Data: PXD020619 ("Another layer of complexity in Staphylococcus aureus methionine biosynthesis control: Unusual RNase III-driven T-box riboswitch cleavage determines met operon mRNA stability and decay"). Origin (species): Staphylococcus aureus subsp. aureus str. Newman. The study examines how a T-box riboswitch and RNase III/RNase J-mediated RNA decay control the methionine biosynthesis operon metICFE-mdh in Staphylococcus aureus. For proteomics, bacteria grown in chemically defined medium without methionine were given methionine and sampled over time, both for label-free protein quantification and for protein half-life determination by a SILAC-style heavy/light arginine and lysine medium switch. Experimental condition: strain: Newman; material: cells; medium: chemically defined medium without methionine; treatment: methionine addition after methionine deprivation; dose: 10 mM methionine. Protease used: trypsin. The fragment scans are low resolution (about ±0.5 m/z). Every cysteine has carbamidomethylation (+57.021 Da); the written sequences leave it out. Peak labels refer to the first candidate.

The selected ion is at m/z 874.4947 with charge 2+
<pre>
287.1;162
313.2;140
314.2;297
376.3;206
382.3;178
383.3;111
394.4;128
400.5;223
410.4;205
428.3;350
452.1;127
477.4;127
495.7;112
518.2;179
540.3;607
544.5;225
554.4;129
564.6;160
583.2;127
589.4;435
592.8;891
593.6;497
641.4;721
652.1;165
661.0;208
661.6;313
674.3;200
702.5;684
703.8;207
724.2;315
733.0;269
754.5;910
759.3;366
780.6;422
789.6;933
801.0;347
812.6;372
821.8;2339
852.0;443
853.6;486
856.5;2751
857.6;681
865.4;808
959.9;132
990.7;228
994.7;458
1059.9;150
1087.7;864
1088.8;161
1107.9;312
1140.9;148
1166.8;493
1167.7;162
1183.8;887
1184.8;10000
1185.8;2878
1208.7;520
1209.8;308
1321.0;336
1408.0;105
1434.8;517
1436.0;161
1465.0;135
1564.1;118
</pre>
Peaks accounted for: y2 (314.2), b5-H2O (410.4), b5 (428.3), y4 (540.3), y9^2 (544.5), y10^2 (592.8), y5 (641.4), y11^2 (661.0), b7 (661.6), y13^2 (733.0), y6 (754.5), y14-H2O^2 (780.6), y14^2 (789.6), y7 (853.6), precursor-H2O^2 (865.4), y8 (990.7), b10 (994.7), y9 (1087.7), y9+i (1088.8), b11 (1107.9), y10-H2O (1166.8), y10 (1184.8), y10+i (1185.8), b12 (1208.7), b12+i (1209.8), y11 (1321.0), b14 (1434.8), b14+i (1436.0)
Interpretation: GIIGSK[Label:13C(6)15N(2)]PPHVLTPEER[Label:13C(6)15N(4)], near certain
PTMs: a heavy SILAC label on K6 and a heavy SILAC label on R16 | Chemical formula: C65[13C]12H128N16[15N]6O23 | Explained intensity: 64% | Source protein: Glutamyl-aminopeptidase (NWMN_2354, A0A0H3KEZ7) | Protein positions: 112-127 | Organism: Staphylococcus aureus | Observed mass: 1746.975 Da